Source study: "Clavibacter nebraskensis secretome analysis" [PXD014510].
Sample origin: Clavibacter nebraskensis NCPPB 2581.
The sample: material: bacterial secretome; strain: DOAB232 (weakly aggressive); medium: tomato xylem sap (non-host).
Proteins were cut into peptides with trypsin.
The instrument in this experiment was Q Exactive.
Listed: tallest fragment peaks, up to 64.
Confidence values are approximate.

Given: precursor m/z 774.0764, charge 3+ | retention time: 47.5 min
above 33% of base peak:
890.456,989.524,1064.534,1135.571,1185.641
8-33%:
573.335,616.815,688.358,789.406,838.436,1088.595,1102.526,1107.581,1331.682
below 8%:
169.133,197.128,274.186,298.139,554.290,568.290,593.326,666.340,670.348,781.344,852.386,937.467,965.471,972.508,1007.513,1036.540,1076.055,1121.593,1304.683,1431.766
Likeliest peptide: GLLDDRPAPEAPVVTTDGIEVR
Match confidence: 0.99
Calculated mass: 2319.2070 Da
Share of listed intensity explained: 93%
Bonds covered: 11 of 21
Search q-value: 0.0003
From protein: PgiA protein (pgiA, A0AAI8ZIK9)
Protein positions: 365-386
Species: Clavibacter nebraskensis
Peaks accounted for: y2 +VR = 274.186, y5 +GIE = 573.335, y6 +D = 688.358, y7 +T = 789.406, y8 +T = 890.456, y9 +V = 989.524, y10 +V = 1088.595, y11 +P = 1185.641, y11^2+ = 593.326, b6 = 670.348, b8 +PA = 838.436, b10 +PE = 1064.534, b11 +A = 1135.571, b11^2+ = 568.290, b12^2+ +P = 616.815, b13 +V = 1331.682, b13^2+ = 666.340, y9-NH3 = 972.508, a10 = 1036.540, a11 = 1107.581, internal PV-CO = 169.133, internal PV = 197.128, internal APE = 298.139